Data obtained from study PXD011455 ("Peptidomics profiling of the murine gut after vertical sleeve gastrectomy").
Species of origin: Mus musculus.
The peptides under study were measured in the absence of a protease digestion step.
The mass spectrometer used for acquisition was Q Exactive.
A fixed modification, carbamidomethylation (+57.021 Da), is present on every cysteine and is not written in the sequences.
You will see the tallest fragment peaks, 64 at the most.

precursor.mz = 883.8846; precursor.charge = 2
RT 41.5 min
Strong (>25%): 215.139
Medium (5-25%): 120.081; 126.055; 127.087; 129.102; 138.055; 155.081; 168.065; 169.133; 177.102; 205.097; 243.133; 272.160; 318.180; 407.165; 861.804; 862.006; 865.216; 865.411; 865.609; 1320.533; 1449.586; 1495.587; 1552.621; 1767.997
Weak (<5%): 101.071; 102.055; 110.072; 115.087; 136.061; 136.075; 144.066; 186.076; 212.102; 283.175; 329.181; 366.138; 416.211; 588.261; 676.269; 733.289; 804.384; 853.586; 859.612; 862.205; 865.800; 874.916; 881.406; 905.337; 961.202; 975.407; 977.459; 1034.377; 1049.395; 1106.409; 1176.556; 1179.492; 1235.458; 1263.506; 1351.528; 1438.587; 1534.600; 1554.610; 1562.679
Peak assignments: 101.07 = imm. Q, 102.06 = imm. E, 120.08 = imm. F, 127.09 = internal GP-CO, 155.08 = internal GP, 177.10 = a2, 205.10 = b2, 212.10 = internal GGP, 215.14 = y2, 243.13 = internal LE, 272.16 = y3, 318.18 = b3, 329.18 = y4, 416.21 = y5, 588.26 = y7, 804.38 = b8, 1179.49 = b11, 1263.51 = y13, 1320.53 = y14, 1438.59 = b14, 1449.59 = y15, 1495.59 = b15, 1534.60 = b16-H2O, 1552.62 = b16, 1562.68 = y16
Matches:
  GFLEGGKDSCQGDSGGPV (confidence 99%)
Mods: only the fixed ones
Bond coverage: 10 of 17
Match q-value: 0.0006
Precursor neutral mass: 1765.755 Da